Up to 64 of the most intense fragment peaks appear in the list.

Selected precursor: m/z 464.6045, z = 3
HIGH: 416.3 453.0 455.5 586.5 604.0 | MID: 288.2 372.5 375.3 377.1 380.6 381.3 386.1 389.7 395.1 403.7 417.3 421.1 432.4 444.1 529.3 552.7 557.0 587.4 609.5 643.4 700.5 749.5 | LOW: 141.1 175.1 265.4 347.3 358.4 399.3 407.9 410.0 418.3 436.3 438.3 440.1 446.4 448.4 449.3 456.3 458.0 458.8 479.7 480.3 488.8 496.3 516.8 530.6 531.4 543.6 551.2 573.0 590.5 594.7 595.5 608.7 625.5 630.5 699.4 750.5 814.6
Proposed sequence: [Carbamidomethyl]-KKLSEYGLQLR, probability 65%; K[Carbamidomethyl]KLSEYGLQLR, probability 15%; something else, probability 20%
Localization is not certain.
Protein: Small ribosomal subunit protein uS4 (rpsD, A6QHQ3); Residues: 42-52; Measured neutral mass: 1390.792 Da
Interpreted peaks (first sequence):
- 175.1: y1
- 288.2: y2
- 416.3: y3
- 529.3: y4
- 586.5: y5
- 749.5: y6
- 375.3: y6^2
- 604.0: y10^2
- 643.4: b5
- 403.7: b6^2
- 432.4: b7^2
- 488.8: b8^2
- 552.7: b9^2
- 609.5: b10^2
- 496.3: b4-H2O
- 399.3: a3
- 417.3: y3+i
- 587.4: y5+i
- 750.5: y6+i

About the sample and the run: Source organism: Staphylococcus aureus subsp. aureus str. Newman. The sample: strain: Newman; material: cells; medium: chemically defined medium without methionine; treatment: methionine addition after methionine deprivation; dose: 10 mM methionine; time: 240 min after methionine addition; method: Orbitrap Elite, label-free. The peptides result from digestion with trypsin. Fragmentation used: CID. Low-resolution MS/MS; allow 0.5 m/z on fragment masses.